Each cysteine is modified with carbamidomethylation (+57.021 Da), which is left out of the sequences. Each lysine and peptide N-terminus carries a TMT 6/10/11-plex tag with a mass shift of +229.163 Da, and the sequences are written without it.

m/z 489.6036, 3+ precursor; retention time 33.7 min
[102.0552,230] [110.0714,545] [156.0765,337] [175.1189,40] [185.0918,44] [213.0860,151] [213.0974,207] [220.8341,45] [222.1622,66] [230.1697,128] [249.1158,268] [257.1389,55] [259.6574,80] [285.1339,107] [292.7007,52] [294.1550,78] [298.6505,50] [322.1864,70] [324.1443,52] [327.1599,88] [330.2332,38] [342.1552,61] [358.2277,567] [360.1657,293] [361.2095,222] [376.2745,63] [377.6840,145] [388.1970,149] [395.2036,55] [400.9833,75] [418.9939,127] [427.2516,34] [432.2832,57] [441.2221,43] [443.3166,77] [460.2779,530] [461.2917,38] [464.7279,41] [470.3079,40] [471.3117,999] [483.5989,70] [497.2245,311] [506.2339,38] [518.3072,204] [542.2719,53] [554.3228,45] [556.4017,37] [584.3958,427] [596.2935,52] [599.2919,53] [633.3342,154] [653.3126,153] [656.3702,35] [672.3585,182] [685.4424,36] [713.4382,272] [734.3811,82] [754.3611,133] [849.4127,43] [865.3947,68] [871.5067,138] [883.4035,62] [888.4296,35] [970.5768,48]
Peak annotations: 156.0765 -> y(1), 213.0974 -> y(2), 360.1657 -> y(3), 497.2245 -> y(4), 249.1158 -> y(4)²⁺, 596.2935 -> y(5), 298.6505 -> y(5)²⁺, 653.3126 -> y(6), 327.1599 -> y(6)²⁺, 754.3611 -> y(7), 377.6840 -> y(7)²⁺, 883.4035 -> y(8), 358.2277 -> b(1), 471.3117 -> b(2), 584.3958 -> b(3), 713.4382 -> b(4), 871.5067 -> b(6), 970.5768 -> b(7), 554.3228 -> b(8)²⁺, 656.3702 -> b(10)²⁺, 342.1552 -> y(3)-H2O, 865.3947 -> y(8)-H2O, 330.2332 -> a(1), 443.3166 -> a(2), 556.4017 -> a(3), 685.4424 -> a(4), 483.5989 -> prec-H2O³⁺, 257.1389 -> internal-HF-CO, 285.1339 -> internal-HF, 294.1550 -> internal-GVH, 395.2036 -> internal-TGVH, 441.2221 -> internal-GVHF, 102.0552 -> Imm-E, 110.0714 -> Imm-H, 230.1697 -> cleaved tag
Potential peptides:
#1 QLLETGVHFGH | very high
Intensity explained: 69%; Backbone bonds with an ion: 10 of 10; From protein: Small ribosomal subunit protein uS2 (rpsB, A0A6P1ZKW0); Location: 8-18; Measured neutral mass: 1465.789 Da; Peptide ends: one end was not made by the enzyme

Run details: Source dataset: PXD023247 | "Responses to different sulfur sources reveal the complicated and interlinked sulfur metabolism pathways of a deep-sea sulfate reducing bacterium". The sample analysed here came from Oceanidesulfovibrio marinus. Recorded for this sample: run type: fraction series; strain: CS1; material: cells. The proteins had been digested by trypsin. These are HCD spectra acquired on Q Exactive Plus.